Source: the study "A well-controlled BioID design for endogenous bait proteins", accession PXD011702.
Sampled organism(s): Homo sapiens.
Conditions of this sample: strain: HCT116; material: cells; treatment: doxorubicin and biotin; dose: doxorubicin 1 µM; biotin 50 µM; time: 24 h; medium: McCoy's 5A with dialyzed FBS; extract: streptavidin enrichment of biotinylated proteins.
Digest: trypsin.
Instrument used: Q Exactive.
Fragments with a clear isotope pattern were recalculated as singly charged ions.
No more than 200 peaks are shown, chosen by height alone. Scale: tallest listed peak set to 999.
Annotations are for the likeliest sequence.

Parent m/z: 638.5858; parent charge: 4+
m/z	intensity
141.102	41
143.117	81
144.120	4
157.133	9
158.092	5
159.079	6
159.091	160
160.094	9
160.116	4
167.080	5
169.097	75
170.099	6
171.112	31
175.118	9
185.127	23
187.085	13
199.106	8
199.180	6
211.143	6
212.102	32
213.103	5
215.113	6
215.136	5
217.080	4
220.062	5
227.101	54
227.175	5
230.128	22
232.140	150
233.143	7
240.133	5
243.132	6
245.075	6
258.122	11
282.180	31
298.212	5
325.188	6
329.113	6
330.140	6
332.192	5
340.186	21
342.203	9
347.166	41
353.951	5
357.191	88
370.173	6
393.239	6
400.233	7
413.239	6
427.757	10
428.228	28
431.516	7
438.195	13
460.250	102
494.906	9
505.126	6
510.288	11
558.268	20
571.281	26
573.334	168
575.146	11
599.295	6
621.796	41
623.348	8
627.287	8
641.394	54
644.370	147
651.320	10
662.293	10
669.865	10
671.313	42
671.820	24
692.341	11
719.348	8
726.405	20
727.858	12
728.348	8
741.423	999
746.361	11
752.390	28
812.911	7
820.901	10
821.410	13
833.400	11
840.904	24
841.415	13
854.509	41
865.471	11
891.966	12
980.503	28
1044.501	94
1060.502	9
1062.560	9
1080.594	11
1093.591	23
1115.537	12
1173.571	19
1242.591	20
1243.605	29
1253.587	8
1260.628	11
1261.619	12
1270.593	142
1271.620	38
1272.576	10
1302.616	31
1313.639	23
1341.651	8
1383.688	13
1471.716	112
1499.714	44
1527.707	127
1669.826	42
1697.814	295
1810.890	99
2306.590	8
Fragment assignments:
| m/z | ion |
|---|---|
| 175.118 | y1 +R |
| 232.140 | y2 +G |
| 347.166 | y3 +D |
| 460.250 | y4 +L |
| 573.334 | y5 +L |
| 644.370 | y6 +A |
| 741.423 | y7 +P |
| 854.509 | y8 +I |
| 427.757 | y8++ |
| 1080.594 | y10 +PE |
| 171.112 | b2 +GL |
| 357.191 | b3 +W |
| 428.228 | b4 +A |
| 1260.628 | b11 |
| 1471.716 | b13 +PN |
| 1697.814 | b15 +PE |
| 1810.890 | b16 +I |
| 158.092 | y1-NH3 |
| 215.113 | y2-NH3 |
| 330.140 | y3-NH3 |
| 1243.605 | b11-NH3 |
| 840.904 | b15-NH3++ |
| 143.117 | a2 |
| 400.233 | a4 |
| 1669.826 | a15 |
| 141.102 | internal-AP-CO |
| 157.133 | internal-AL-CO |
| 169.097 | internal-AP |
| 185.127 | internal-AL |
| 199.106 | internal-PE-CO |
| 199.180 | internal-LL-CO |
| 211.143 | internal-IP |
| 212.102 | internal-PN |
| 227.101 | internal-PE |
| 227.175 | internal-LL |
| 230.128 | internal-WA-CO |
| 243.132 | internal-EI |
| 258.122 | internal-WA |
| 282.180 | internal-IPA |
| 298.212 | internal-ALL |
| 325.188 | internal-PNL |
| 340.186 | internal-PEI |
| 342.203 | internal-LLD |
| 413.239 | internal-ALLD |
| 438.195 | internal-PNPE |
| 510.288 | internal-PALLD |
| 159.091 | imm. W |
| 144.120 | a2 isotope |
| 160.094 | imm. W isotope |
| 170.099 | internal-AP isotope |
| 213.103 | internal-PN isotope |
| 233.143 | y2 isotope |
Top hit: GLWAPNLHFHSPNPEIPALLDGR
Certainty: very strong
Mods: none
Monoisotopic mass: 2550.3132 Da
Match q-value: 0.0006
Measured neutral mass: 2550.314 Da
Stretches of unproven order: G1-L2, P5-S11, P12-N13, P14-E15